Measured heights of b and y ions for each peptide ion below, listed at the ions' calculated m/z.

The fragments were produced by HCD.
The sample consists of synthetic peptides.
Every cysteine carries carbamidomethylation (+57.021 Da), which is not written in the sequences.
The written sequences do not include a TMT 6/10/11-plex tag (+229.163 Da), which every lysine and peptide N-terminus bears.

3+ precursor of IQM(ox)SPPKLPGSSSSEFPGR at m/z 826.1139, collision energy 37
175.119	51	y1
232.140	5	y2
329.193	47	y3
343.254	91	b1
471.313	76	b2
476.262	62	y4
554.257	2	y11^2
605.304	6	y5
618.348	7	b3
628.875	8	b7^2
685.418	2	b8^2
692.336	9	y6
705.380	7	b4
789.428	3	y13^2
802.433	2	b5
837.954	16	y14^2
866.400	10	y8
886.481	26	y15^2
929.997	3	y16^2
953.432	10	y9
1010.454	14	y10
1074.574	2	b16^2
1107.506	100	y11
1220.591	21	y12
1577.849	3	y13
1674.901	6	y14
1771.954	4	y15

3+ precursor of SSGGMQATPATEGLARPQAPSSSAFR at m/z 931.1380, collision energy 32
175.119	90	y1
317.202	38	b1
322.187	5	y2
376.190	3	y7^2
393.224	5	y3
404.234	23	b2
461.256	11	b3
475.738	8	y9^2
480.257	4	y4
518.277	27	b4
524.265	10	y10^2
567.289	4	y5
602.315	4	y11^2
637.834	5	y12^2
649.318	32	b5
722.886	100	y14^2
751.373	32	y7
777.376	37	b6
787.408	4	y15^2
822.410	16	y8
837.932	9	y16^2
848.413	49	b7
872.946	60	b16^2
873.450	47	y17^2
921.472	57	b17^2
921.977	75	y18^2
949.461	93	b8
950.469	46	y9
972.500	34	y19^2
985.502	12	b18^2
1008.019	36	y20^2
1021.020	20	b19^2
1047.522	86	y10
1072.048	28	y21^2
1113.063	7	b21^2
1117.551	13	b10
1137.568	10	y22^2
1156.579	8	b22^2
1166.079	17	y23^2
1194.590	27	y24^2
1200.095	13	b23^2
1218.599	7	b11
1235.613	26	b24^2
1238.106	42	y25^2
1309.148	35	b25^2
1347.641	20	b12

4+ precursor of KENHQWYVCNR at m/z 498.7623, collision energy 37
175.119	37	y1
289.162	8	y2
294.218	3	b1^2
323.196	20	b4^3
358.739	14	b2^2
365.882	30	b5^3
415.760	66	b3^2
449.193	48	y3
482.263	10	b7^3
484.290	100	b4^2
548.261	35	y4
548.319	47	b5^2
606.643	8	b10^3
641.359	6	b6^2
711.324	82	y5
722.891	4	b7^2
830.514	7	b3
897.404	45	y6

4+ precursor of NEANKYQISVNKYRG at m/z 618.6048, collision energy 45
232.140	11	y2
344.213	42	b1
395.204	20	y3
473.256	77	b2
508.300	100	b5^2
526.806	11	y7^2
544.293	43	b3
583.348	12	y8^2
589.832	41	b6^2
653.861	55	b7^2
658.336	43	b4
710.403	25	b8^2
728.909	10	y10^2
753.919	10	b9^2
860.475	13	b11^2
866.505	10	y5
965.573	11	y6
1052.605	40	y7
1165.689	21	y8
1293.748	14	y9
1456.811	9	y10

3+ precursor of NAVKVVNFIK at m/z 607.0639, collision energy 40
344.213	50	b1
376.276	100	y1
415.250	57	b2
436.292	86	b4^2
485.826	70	b5^2
489.360	50	y2
514.319	50	b3
535.360	47	b6^2
592.382	90	b7^2
636.428	38	y3
653.437	19	y7^2
665.916	44	b8^2
702.971	11	y8^2
722.458	16	b9^2
738.489	19	y9^2
750.471	64	y4
849.540	47	y5
871.577	14	b4
948.608	26	y6
970.645	10	b5
1069.713	6	b6
1183.756	10	b7
1305.866	4	y7
1330.825	4	b8
1443.909	1	b9

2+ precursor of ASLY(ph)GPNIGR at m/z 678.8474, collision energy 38
175.119	100	y1
232.140	66	y2
301.207	86	b1
345.224	35	y3
388.239	65	b2
501.323	56	b3
556.320	22	y5
613.342	40	y6
744.353	75	b4
801.375	84	b5
856.371	28	y7
969.455	29	y8
1012.470	71	b7
1056.487	59	y9
1125.554	19	b8

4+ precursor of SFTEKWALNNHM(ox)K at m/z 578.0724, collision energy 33
330.689	50	y3^2
376.276	80	y1
387.710	20	y4^2
523.311	60	y2
526.313	50	b5^2
596.326	50	b11^3
619.353	30	b6^2
645.338	20	b12^3
654.871	80	b7^2
660.370	10	y3
711.413	50	b8^2
768.435	70	b9^2
825.456	100	b10^2

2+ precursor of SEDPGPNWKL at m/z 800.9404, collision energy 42
317.202	15	b1
446.245	20	b2
489.360	16	y2
561.272	100	b3
658.325	3	b4
675.439	9	y3
715.346	7	b5
735.393	2	b9^2
789.482	2	y4
886.535	10	y5
926.442	5	b7
943.556	6	y6
1040.609	24	y7
1112.521	2	b8

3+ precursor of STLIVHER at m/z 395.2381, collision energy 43
175.119	48	y1
221.114	18	y3^2
304.162	22	y2
317.202	38	b1
418.250	100	b2
441.220	30	y3
531.334	49	b3
540.289	21	y4
644.418	4	b4
653.373	4	y5

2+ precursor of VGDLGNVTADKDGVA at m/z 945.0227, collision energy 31
329.239	25	b1
501.287	67	b3
614.371	17	b4
671.393	8	b5
718.430	42	y5
764.940	17	b11^2
785.435	8	b6
822.454	100	b12^2
833.457	8	y6
850.965	17	b13^2
884.504	17	b7
900.499	58	b14^2
1005.541	17	y8
1171.616	25	b10
1388.758	25	y12

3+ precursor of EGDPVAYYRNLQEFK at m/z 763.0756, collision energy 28
359.213	10	b1
376.276	14	y1
523.344	14	y2
531.261	86	b3
652.387	5	y3
727.382	5	b5
780.445	10	y4
798.419	10	b6
878.983	100	y12^2
882.941	10	b13^2
893.529	5	y5
961.483	10	b7
965.007	5	y14^2
1007.572	5	y6

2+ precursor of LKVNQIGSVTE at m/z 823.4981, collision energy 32
148.060	3	y1
249.108	14	y2
343.254	9	b1
348.177	1	y3
521.345	44	b5^2
577.887	35	b6^2
605.314	1	y6
606.397	36	b7^2
649.913	100	b8^2
699.448	43	b9^2
700.512	6	b2
749.971	26	b10^2
799.581	5	b3
913.624	7	b4
1041.682	13	b5
1154.766	9	b6
1211.788	6	b7
1298.820	9	b8
1303.742	3	y10
1397.888	3	b9

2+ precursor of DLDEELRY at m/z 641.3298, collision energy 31
182.081	7	y1
338.182	6	y2
345.197	18	b1
451.266	50	y3
458.281	5	b2
550.793	36	b7^2
573.308	66	b3
580.309	11	y4
702.351	33	b4
709.352	45	y5
824.378	6	y6
831.393	100	b5
937.463	26	y7
944.477	20	b6

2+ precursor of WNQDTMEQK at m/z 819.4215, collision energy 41
376.276	72	y1
416.250	71	b1
504.334	55	y2
530.292	47	b2
633.377	33	y3
658.351	25	b3
764.417	22	y4
773.378	100	b4
865.465	33	y5
874.426	31	b5
980.492	12	y6
1005.466	15	b6
1108.551	4	y7
1134.509	15	b7
1222.594	8	y8
1262.567	5	b8